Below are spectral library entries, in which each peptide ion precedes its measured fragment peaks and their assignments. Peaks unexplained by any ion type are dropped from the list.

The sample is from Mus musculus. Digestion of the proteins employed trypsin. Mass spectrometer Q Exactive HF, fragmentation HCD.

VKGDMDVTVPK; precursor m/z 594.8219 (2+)
84.081 231 Imm-K-17
129.103 999 y1-18
130.087 51 y1-17
147.113 122 y1
226.156 65 y2-18
228.170 55 b2
244.166 395 y2
543.351 29 y5
545.286 146 y10^2+
646.288 34 b6
745.355 38 b7
846.400 82 b8
945.465 126 b9
961.468 196 y9
Probability correct: 90%

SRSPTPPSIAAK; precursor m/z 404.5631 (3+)
84.081 810 Imm-K-17
86.097 301 Imm-L/I
129.103 999 y1-18
130.087 133 y1-17
147.113 221 y1
201.123 85 y2-17
244.140 96 b2
280.165 54 int PSI-18
289.186 63 y3
293.681 65 y6^2+
298.176 55 int PSI
331.174 177 b3
342.208 251 y7^2+
489.307 96 y5
501.277 152 a5
511.262 194 b5-18
529.273 434 b5
533.286 219 b11^2+
586.356 565 y6
683.409 247 y7
Probability correct: 99%

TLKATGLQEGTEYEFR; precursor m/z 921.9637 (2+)
175.119 804 y1
187.143 329 a2
322.187 219 y2
414.268 428 b4
515.315 206 b5
614.294 148 y4
685.425 139 b7
814.898 603 y14^2+
901.400 484 y7
1030.446 393 y8
1141.470 164 y9-17
1158.491 322 y9
1328.608 771 y11
1429.655 989 y12
1500.691 999 y13
Probability correct: 99%

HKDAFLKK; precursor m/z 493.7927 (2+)
84.082 365 Imm-K-17
86.097 69 Imm-L/I
110.072 724 Imm-H
129.103 999 y1-18
130.087 166 y1-17
147.113 364 y1
242.189 60 int LK
248.151 59 b2-18
257.198 62 y2-18
266.163 117 b2
275.209 151 y2
334.140 88 int DAF
363.178 49 b3-18
381.187 62 b3
420.741 76 b7^2+
447.226 55 int DAFL
484.789 122 prec-18^2+
599.291 60 b5
712.379 220 b6
721.427 133 y6
849.526 112 y7
Probability correct: 99%

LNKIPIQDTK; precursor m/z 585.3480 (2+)
84.045 12 Imm-Q-17
84.081 99 Imm-K-17
86.097 154 Imm-L/I
129.102 453 y1-18
130.086 22 y1-17
147.113 35 y1
183.149 20 int IP-28
200.139 19 a2
211.108 34 b2-17
211.145 27 int IP
228.134 125 b2
230.149 26 y2-18
242.186 22 int KI
243.145 94 int NK
248.160 160 y2
338.218 66 b3-18
339.202 187 b3-17
356.228 158 b3
363.189 47 y3
451.302 69 b4-18
454.230 99 int PIQD
469.313 331 b4
471.786 25 y8^2+
473.233 34 y4-18
474.217 43 y4-17
491.245 79 y4
528.805 28 y9^2+
555.276 34 int PIQDT
604.329 27 y5
683.372 59 y6-18
701.383 999 y6
814.467 186 y7
942.559 66 y8
Probability correct: 99%